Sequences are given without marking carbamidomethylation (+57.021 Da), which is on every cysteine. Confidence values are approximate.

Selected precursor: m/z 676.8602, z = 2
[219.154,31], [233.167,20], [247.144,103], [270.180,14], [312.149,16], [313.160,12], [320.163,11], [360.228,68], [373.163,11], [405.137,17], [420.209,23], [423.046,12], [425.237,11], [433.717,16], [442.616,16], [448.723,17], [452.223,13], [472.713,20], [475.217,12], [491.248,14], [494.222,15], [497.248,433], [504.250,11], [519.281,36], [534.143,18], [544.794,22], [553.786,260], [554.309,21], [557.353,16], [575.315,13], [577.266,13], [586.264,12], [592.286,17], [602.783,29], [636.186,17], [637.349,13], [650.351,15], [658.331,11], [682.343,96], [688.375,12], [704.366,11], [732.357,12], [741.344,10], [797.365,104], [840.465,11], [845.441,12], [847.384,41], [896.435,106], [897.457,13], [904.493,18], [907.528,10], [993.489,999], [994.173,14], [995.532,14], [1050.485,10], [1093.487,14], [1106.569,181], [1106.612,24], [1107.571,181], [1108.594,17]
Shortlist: {"VFLPVDYVTGDK": 0.99}
Modified residues: none
Formula: C64H97N13O19
Monoisotopic mass: 1351.7024 Da
Precursor mass error: +2.6 ppm
Cleavages seen: 7 of 11
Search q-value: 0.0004
Source protein: Phosphoglycerate kinase (DAPK24_000750, A0AAV5QWU6)
Residues: 279-290
Neutral mass: 1351.706 Da
Stretches of unproven order: V1-F2, T9-K12
Identified fragments: 247.14 is b2, 360.23 is b3, 420.21 is y4, 425.24 is LPVD internal, 448.72 is y8^2, 475.22 is PVDY internal, 497.25 is y9^2, 519.28 is y5, 553.79 is y10^2, 682.34 is y6, 797.37 is y7, 896.44 is y8, 993.49 is y9, 1106.57 is y10, 1107.57 is y10 isotope

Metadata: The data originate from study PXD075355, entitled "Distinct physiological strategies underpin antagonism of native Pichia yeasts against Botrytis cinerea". Species listed for the study: Pichia kudriavzevii and Pichia kluyveri. Sample conditions: material: cells from culture; treatment: mono-culture. The proteins were cleaved with trypsin. Which instrument? timsTOF Pro.